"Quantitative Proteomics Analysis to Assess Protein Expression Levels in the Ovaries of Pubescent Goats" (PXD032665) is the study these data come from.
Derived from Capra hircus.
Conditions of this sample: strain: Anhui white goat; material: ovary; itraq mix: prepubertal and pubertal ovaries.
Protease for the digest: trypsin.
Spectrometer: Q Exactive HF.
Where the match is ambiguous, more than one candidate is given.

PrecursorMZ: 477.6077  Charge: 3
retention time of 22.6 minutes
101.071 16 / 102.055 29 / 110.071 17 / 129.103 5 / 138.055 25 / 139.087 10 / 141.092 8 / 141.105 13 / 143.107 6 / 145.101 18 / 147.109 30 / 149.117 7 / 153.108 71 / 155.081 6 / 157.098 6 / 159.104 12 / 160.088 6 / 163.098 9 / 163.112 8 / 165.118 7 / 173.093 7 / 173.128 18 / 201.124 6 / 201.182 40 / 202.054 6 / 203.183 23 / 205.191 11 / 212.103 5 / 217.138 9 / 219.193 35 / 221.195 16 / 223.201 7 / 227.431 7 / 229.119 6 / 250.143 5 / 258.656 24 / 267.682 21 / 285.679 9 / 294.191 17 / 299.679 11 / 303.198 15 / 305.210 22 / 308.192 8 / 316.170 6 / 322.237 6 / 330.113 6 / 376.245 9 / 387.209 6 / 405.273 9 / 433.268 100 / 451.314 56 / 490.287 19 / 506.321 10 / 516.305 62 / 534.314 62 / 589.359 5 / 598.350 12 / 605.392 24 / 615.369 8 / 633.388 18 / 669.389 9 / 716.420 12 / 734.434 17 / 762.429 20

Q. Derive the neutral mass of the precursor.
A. Neutral mass: 1429.801 Da; formula: (m/z − 1.00728) × 3.

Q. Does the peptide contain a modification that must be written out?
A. Reportable modification: yes; an iTRAQ 8-plex tag on the N-terminus, oxidation on M6 and an iTRAQ 8-plex tag on K7.

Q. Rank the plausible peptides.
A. [iTRAQ8plex]-QTVEAM[Oxidation]K[iTRAQ8plex]
Probability correct: 99%

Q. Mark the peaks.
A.
101.071: immonium Q
102.055: immonium E
267.682: y2-CH4SO++
299.679: y2++
305.210: tag ion
405.273: a1
433.268: b1
451.314: y1
506.321: a2
516.305: b2-H2O
534.314: b2
598.350: y2
605.392: a3
615.369: b3-H2O
633.388: b3
669.389: y3
734.434: a4
762.429: b4

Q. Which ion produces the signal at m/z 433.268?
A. Peak m/z 433.268 -> b1: the first residue (Q), charge 1+.

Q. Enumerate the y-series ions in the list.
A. y1, y2 and y3.